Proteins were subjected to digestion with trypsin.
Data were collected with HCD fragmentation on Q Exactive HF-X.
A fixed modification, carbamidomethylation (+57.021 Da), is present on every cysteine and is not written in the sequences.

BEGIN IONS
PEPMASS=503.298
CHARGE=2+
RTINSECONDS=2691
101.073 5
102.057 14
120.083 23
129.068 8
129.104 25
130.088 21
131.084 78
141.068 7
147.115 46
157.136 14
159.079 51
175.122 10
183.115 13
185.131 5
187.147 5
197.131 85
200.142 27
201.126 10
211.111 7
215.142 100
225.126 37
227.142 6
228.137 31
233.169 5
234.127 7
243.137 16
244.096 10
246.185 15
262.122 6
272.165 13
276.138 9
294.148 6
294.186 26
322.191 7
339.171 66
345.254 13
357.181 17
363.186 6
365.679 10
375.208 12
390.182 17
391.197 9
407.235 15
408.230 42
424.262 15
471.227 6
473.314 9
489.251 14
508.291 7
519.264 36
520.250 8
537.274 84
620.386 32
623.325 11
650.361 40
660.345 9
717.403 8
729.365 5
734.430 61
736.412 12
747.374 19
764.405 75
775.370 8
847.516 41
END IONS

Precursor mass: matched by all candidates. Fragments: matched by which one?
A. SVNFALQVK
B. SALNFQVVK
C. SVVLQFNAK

Select B (SALNFQVVK).

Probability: 0.99
Annotated peaks: a2+ 131.084; y6+ 734.430; b2+ 159.079; y1+ 147.115; y7+ 847.516; y5+ 620.386; y1-H2O+ 129.104; immonium F 120.083; y1-NH3+ 130.088; int. NFQ 390.182; y2+ 246.185; y7++ 424.262; int. NFQV 489.251; b3+ 272.165; y3+ 345.254; int. LNF 375.208; y4+ 473.314; y6-NH3+ 717.403; b2-H2O+ 141.068; immonium Q 101.073